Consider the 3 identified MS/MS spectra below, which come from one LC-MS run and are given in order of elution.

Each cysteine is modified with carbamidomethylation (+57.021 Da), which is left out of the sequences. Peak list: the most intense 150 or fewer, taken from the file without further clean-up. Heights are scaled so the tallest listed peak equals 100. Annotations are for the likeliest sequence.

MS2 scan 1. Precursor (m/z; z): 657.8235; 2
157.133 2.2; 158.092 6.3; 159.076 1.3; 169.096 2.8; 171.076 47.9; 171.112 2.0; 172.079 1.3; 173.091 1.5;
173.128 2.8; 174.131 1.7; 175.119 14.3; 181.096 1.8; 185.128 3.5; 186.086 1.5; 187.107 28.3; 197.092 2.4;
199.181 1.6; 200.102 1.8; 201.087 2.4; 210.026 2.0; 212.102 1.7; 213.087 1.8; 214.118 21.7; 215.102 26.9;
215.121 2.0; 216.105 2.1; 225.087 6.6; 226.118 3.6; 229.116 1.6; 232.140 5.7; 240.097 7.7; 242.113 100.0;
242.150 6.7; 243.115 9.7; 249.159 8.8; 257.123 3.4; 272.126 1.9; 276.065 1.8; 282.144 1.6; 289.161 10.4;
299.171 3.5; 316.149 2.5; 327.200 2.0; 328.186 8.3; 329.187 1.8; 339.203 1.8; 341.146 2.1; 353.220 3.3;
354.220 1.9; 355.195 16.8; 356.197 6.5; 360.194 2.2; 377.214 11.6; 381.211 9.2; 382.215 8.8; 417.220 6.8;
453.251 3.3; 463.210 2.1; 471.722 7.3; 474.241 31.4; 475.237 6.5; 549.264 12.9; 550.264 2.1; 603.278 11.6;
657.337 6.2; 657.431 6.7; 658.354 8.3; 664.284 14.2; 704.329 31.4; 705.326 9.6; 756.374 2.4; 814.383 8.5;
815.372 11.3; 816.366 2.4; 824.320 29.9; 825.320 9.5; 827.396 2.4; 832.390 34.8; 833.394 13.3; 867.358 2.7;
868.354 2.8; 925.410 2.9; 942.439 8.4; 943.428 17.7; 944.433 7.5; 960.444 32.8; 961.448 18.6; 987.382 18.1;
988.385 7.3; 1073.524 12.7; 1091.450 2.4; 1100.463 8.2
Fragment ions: y1 +R = 175.12, y2 +G = 232.14, y3 +G = 289.16, y4 +A = 360.19, y5 +G = 417.22, y6 +G = 474.24, y7 +E = 603.28, y8 +T = 704.33, y9 +Q = 832.39, y10 +Q = 960.44, y11 +L = 1073.52, b2 +(ac)-GA = 171.08, b3 +A = 242.11, b4 +L = 355.20, y1-NH3 = 158.09, y9-H2O = 814.38, y9-NH3 = 815.37, y10-H2O = 942.44, y10-NH3 = 943.43, y10-H2O²⁺ = 471.72, a3 = 214.12, a4 = 327.20, AL-CO internal = 157.13, AL internal = 185.13, GGA internal = 186.09, LQ internal = 242.15, QQ internal = 257.12, b2 isotope = 172.08, a3 isotope = 215.12, b3 isotope = 243.12, b4 isotope = 356.20, y8 isotope = 705.33, y9 isotope = 833.39, y10-NH3 isotope = 944.43, y10 isotope = 961.45
Best match: (ac)-GAALQQTEGGAGGR (prob. 0.99)
Mods: acetylation on the N-terminus
Monoisotopic mass: 1313.6324 Da
Explained intensity: 62%
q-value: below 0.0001
Observed mass: 1313.632 Da
Order not shown by the fragments: G1-A2
Probably mixed in: DVLYCDGDTTR, charge 2, m/z 657.78; its peaks: b2 = 215.10, b3 = 328.19, y3 = 377.21, y5 = 549.26, y6 = 664.28, y7 = 824.32, y8 = 987.38, y9 = 1100.46

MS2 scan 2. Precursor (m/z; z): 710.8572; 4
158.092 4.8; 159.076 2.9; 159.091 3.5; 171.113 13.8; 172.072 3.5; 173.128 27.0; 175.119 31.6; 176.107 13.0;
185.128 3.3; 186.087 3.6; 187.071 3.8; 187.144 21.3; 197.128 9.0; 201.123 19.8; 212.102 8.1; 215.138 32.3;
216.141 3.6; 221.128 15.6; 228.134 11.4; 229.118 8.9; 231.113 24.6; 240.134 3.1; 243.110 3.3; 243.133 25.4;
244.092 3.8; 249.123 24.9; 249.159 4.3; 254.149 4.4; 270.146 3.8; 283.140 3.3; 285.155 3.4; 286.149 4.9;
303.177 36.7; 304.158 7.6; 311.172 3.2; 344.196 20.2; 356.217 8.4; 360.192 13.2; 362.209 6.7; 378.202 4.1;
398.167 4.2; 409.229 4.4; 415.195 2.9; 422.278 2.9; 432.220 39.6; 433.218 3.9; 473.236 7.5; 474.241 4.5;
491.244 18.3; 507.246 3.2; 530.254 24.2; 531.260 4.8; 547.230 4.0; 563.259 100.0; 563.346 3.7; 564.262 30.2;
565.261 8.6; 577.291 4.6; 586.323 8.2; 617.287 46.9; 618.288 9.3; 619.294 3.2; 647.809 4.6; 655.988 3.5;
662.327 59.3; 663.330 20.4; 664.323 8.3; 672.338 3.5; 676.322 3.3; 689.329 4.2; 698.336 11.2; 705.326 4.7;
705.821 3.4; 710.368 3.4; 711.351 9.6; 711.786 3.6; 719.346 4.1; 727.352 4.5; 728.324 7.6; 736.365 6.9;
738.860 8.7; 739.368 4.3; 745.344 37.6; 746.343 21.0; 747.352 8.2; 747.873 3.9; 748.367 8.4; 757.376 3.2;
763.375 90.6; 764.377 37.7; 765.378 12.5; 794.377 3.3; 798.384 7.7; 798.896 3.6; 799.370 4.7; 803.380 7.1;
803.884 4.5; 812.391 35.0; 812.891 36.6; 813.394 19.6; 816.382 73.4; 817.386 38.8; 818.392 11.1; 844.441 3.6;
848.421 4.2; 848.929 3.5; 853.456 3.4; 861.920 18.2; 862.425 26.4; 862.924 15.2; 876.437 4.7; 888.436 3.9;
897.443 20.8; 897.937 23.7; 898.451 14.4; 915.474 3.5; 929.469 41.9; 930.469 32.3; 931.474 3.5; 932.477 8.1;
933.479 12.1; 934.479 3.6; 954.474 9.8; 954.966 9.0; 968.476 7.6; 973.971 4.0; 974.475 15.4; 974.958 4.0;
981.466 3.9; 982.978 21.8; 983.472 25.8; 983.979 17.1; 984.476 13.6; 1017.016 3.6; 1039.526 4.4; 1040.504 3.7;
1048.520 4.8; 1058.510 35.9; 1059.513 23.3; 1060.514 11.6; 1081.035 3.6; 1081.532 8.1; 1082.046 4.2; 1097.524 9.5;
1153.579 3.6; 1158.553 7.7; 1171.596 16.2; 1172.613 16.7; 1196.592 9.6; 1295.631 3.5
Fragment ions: y1 +R = 175.12, y3 +GA = 303.18, y4 +E = 432.22, y5 +M = 563.26, y6 +V = 662.33, y7 +T = 763.38, y9 +GL = 933.48, b2 +IT = 215.14, b3 +Y = 378.20, b11²⁺ = 647.81, b12²⁺ +T = 698.34, b13²⁺ +V = 747.87, b14²⁺ +E = 812.39, b15²⁺ +V = 861.92, b16²⁺ +A = 897.44, b17²⁺ +N = 954.47, b18²⁺ +G = 982.98, b19²⁺ +L = 1039.53, y1-NH3 = 158.09, y3-NH3 = 286.15, y4-NH3 = 415.20, y9-H2O = 915.47, b2-H2O = 197.13, b3-H2O = 360.19, b12-H2O²⁺ = 689.33, b13-H2O²⁺ = 738.86, b14-H2O²⁺ = 803.38, b16-H2O²⁺ = 888.44, b18-H2O²⁺ = 973.97, b20-H2O²⁺ = 1081.04, b20-NH3²⁺ = 1081.53, b22-NH3²⁺ = 1196.59, a2 = 187.14, GT internal = 159.08, VA internal = 171.11, NG internal = 172.07, TV-CO internal = 173.13, AN internal = 186.09, EG internal = 187.07, TV internal = 201.12, VE internal = 229.12, ANG internal = 243.11, IE internal = 243.13, VAN internal = 285.16, TYIE internal = 507.25, b2 isotope = 216.14, y5 isotope = 564.26, y5 2nd isotope = 565.26, y6 isotope = 663.33, b13-H2O²⁺ isotope = 739.37, y7 isotope = 764.38, y7 2nd isotope = 765.38, b14-H2O²⁺ isotope = 803.88, b14²⁺ isotope = 812.89, b14²⁺ 2nd isotope = 813.39, b15²⁺ isotope = 862.43, b15²⁺ 2nd isotope = 862.92, b16²⁺ isotope = 897.94, y9 isotope = 934.48, b18²⁺ isotope = 983.47, b18²⁺ 2nd isotope = 983.98, b18²⁺ 3rd isotope = 984.48
Best match: ITYIEHNGTQHTVEVANGLTVMEGAR (prob. 0.99)
Mods: none
Monoisotopic mass: 2839.3923 Da
Explained intensity: 54%
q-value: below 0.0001
Observed mass: 2839.400 Da
Order not shown by the fragments: I1-T2, I4-H11, G24-A25

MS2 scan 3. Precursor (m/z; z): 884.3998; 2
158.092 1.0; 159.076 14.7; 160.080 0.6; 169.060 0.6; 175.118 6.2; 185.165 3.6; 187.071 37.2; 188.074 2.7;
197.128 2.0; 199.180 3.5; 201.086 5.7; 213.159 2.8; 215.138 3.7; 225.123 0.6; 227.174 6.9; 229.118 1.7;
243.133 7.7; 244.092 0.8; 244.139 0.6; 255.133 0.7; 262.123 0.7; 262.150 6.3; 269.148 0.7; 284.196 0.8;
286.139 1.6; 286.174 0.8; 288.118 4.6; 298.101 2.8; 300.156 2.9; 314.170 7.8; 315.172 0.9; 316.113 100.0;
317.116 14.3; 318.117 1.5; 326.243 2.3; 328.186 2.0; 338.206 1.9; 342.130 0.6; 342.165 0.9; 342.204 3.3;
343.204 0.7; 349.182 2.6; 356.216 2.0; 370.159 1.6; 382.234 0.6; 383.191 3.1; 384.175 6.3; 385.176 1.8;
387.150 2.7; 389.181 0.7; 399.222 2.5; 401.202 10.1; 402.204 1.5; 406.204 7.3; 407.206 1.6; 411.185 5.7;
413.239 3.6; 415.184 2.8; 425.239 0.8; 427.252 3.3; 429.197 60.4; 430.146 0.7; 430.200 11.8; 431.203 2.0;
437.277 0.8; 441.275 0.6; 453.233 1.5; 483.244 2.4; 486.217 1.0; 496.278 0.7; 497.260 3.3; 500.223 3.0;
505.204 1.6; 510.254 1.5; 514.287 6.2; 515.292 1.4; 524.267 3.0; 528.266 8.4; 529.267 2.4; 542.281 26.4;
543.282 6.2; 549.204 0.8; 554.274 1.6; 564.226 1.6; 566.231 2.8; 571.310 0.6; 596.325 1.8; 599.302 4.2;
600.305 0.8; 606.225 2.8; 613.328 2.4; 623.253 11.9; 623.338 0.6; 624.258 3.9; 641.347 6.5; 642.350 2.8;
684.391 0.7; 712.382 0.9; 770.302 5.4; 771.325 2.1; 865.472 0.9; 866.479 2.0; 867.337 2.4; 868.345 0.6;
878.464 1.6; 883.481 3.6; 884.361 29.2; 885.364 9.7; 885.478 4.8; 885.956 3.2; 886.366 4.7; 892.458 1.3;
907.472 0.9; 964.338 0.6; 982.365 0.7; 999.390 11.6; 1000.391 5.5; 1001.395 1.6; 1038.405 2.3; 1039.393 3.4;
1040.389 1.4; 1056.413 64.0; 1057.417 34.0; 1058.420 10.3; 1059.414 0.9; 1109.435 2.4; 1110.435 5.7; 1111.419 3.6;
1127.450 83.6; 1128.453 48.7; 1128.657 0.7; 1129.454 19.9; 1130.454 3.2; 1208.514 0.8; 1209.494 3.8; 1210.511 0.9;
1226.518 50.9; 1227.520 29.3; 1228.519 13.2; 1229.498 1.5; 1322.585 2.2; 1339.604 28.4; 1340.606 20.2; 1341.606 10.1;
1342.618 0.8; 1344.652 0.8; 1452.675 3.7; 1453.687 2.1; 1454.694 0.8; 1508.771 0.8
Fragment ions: y1 +R = 175.12, y2 +S = 262.15, y3 +S = 349.18, y4 +G = 406.20, y5 +C = 566.23, y6 +G = 623.25, y9 +DNF = 999.39, y10 +G = 1056.41, y11 +A = 1127.45, y11²⁺ = 564.23, y12 +V = 1226.52, y13 +L = 1339.60, y14 +I = 1452.68, b2 +DA = 187.07, b3 +E = 316.11, b4 +I = 429.20, b5 +L = 542.28, b6 +V = 641.35, b7 +A = 712.38, y1-NH3 = 158.09, y2-H2O = 244.14, y4-NH3 = 389.18, y5-NH3 = 549.20, y6-NH3 = 606.23, y8-NH3 = 867.34, y9-NH3 = 982.37, y10-H2O = 1038.41, y10-NH3 = 1039.39, y11-H2O = 1109.44, y12-H2O = 1208.51, y12-NH3 = 1209.49, y13-NH3 = 1322.59, b2-H2O = 169.06, b3-H2O = 298.10, b4-H2O = 411.19, b5-H2O = 524.27, b6-H2O = 623.34, a2 = 159.08, a3 = 288.12, a4 = 401.20, a5 = 514.29, a7 = 684.39, LV-CO internal = 185.17, IL-CO internal = 199.18, AE internal = 201.09, LV internal = 213.16, EI-CO internal = 215.14, EI-H2O internal = 225.12, IL internal = 227.17, EI internal = 243.13, AGD internal = 244.09, LVA internal = 284.20, AEI internal = 314.17, ILV internal = 326.24, EIL-H2O internal = 338.21, EIL internal = 356.22, AEIL internal = 427.25, a2 isotope = 160.08, b2 isotope = 188.07, AEI internal isotope = 315.17, b3 isotope = 317.12, b3 2nd isotope = 318.12, a4 isotope = 402.20, y4 isotope = 407.21, b4 isotope = 430.20, b4 2nd isotope = 431.20, a5 isotope = 515.29, b5 isotope = 543.28, y6 isotope = 624.26, b6 isotope = 642.35, y8-NH3 isotope = 868.35, y9 isotope = 1000.39, y9 2nd isotope = 1001.40, y10-NH3 isotope = 1040.39, y10 isotope = 1057.42, y10 2nd isotope = 1058.42, y10 3rd isotope = 1059.41, y11 isotope = 1128.45, y11 2nd isotope = 1129.45, y11 3rd isotope = 1130.45, y12 isotope = 1227.52, y12 2nd isotope = 1228.52, y13 isotope = 1340.61, y13 2nd isotope = 1341.61, y13 3rd isotope = 1342.62, y14 isotope = 1453.69, y14 2nd isotope = 1454.69
Best match: DAEILVAGDNFGCGSSR (prob. 0.99)
Mods: only the fixed ones
Monoisotopic mass: 1766.7894 Da
Explained intensity: 84%
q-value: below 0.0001
Observed mass: 1766.785 Da
Order not shown by the fragments: D1-A2, D9-F11

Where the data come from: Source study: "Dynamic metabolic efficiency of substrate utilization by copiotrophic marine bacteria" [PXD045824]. The study covers Alteromonas macleodii and Ruegeria pomeroyi DSS-3. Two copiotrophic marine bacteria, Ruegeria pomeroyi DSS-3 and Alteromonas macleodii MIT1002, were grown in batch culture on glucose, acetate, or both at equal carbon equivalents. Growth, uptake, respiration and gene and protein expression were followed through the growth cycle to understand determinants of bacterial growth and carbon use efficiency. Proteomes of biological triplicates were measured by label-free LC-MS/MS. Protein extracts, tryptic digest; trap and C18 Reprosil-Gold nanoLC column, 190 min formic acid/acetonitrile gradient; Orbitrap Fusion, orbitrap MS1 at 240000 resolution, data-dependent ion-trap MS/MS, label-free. The sample: strain: DSS-3; material: cells; medium: acetate. Enzyme used for proteolysis: trypsin. The mass spectrometer used for acquisition was Orbitrap Fusion.